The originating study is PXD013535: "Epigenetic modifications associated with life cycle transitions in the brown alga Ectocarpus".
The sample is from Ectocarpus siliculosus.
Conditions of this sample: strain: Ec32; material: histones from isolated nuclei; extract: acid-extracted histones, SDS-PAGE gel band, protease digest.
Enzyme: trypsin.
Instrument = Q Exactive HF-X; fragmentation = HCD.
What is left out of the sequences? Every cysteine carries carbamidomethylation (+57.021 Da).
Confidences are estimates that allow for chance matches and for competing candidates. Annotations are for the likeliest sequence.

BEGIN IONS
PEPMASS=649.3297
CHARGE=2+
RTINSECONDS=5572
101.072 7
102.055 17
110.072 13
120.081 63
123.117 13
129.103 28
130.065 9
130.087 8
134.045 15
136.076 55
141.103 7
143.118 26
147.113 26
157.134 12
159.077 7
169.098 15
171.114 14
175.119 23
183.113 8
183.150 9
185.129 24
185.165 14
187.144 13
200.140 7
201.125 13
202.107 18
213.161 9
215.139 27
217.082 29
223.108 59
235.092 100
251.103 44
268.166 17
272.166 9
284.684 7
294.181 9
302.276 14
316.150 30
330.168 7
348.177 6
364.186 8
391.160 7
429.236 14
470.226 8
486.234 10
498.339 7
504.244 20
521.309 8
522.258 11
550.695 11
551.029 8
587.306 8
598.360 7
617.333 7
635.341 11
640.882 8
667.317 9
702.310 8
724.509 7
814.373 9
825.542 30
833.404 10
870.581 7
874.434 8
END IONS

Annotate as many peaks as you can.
{"134.045": "y1 +D", "235.092": "y2 +T", "348.177": "y3 +I", "251.103": "b2 +SY", "364.186": "b3 +L", "522.258": "b5 +SA", "635.341": "b6 +I", "217.082": "y2-H2O", "330.168": "y3-H2O", "429.236": "y4-H2O", "504.244": "b5-H2O", "617.333": "b6-H2O", "833.404": "b8-H2O", "223.108": "a2", "316.150": "int(SEV)", "102.055": "Imm-E", "136.076": "Imm-Y"}

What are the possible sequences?
1. SYLSAISEVITD (99%)